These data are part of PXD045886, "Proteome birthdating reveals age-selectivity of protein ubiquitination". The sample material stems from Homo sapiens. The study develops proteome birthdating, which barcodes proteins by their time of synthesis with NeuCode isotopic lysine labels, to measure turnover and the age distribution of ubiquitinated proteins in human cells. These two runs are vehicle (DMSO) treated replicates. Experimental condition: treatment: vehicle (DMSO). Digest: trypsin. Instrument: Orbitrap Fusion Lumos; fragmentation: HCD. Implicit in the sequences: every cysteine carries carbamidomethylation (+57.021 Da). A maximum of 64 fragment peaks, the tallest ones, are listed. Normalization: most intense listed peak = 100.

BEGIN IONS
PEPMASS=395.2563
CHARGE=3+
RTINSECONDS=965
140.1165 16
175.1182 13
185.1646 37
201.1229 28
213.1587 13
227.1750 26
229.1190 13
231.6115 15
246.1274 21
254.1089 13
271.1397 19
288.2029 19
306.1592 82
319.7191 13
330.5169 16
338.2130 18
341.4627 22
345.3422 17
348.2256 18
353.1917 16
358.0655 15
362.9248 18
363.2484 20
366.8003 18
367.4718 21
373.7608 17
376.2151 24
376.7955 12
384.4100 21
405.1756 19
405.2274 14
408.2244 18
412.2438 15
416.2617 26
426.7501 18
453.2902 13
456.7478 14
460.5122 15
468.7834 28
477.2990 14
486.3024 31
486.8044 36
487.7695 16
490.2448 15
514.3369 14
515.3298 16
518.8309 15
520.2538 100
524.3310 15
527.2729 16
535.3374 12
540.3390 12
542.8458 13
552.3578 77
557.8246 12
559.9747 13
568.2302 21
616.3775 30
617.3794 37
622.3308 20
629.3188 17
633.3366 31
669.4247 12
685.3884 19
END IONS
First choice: VILK(+114.04)TVQLR
Posterior probability: 99%
Also possible: none in contention
Precursor mass error: +1.9 ppm | Bonds covered: 7 of 8 | Measured neutral mass: 1182.747 Da | Termini: one end was not made by the enzyme
Labelled peaks:
175.1182 y(1)
185.1646 a(2)
213.1587 b(2)
288.2029 y(2)
416.2617 y(3)
477.2990 y(7)-H2O++
486.3024 y(7)++
486.8044 y(7)++ isotope
515.3298 y(4)
542.8458 y(8)++
616.3775 y(5)
669.4247 b(5)